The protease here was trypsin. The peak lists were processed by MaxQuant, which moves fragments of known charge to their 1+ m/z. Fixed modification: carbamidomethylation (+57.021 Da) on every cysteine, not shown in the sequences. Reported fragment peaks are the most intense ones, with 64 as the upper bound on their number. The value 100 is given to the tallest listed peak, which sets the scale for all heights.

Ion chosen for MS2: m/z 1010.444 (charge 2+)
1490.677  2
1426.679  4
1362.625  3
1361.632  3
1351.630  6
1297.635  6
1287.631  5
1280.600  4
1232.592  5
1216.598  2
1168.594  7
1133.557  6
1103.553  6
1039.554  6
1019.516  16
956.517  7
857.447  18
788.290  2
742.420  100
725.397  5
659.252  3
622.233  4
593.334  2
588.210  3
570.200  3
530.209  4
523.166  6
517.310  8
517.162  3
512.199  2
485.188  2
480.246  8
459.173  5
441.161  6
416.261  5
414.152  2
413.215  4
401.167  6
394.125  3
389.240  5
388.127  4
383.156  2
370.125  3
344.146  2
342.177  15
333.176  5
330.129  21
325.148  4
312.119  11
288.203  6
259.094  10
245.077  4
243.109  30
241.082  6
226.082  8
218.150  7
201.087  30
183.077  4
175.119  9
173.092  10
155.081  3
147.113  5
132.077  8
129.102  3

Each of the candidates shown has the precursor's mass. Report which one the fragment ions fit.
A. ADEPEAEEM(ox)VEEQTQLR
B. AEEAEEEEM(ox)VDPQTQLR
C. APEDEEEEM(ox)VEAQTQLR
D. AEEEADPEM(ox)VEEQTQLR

Best fit: B

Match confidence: 0.99
Matched peaks:
175.12 y1
288.20 y2
416.26 y3
517.31 y4
742.42 y6
857.45 y7
956.52 y8
1103.55 y9
1232.59 y10
1361.63 y11
1490.68 y12
201.09 b2
330.13 b3
401.17 b4
530.21 b5
659.25 b6
788.29 b7
725.40 y6-NH3
1039.55 y9-CH4SO
1168.59 y10-CH4SO
1297.64 y11-CH4SO
1426.68 y12-CH4SO
183.08 b2-H2O
312.12 b3-H2O
383.16 b4-H2O
512.20 b5-H2O
173.09 a2
241.08 int EE-H2O
259.09 int EE
459.17 int EEAE
1362.63 y11 isotope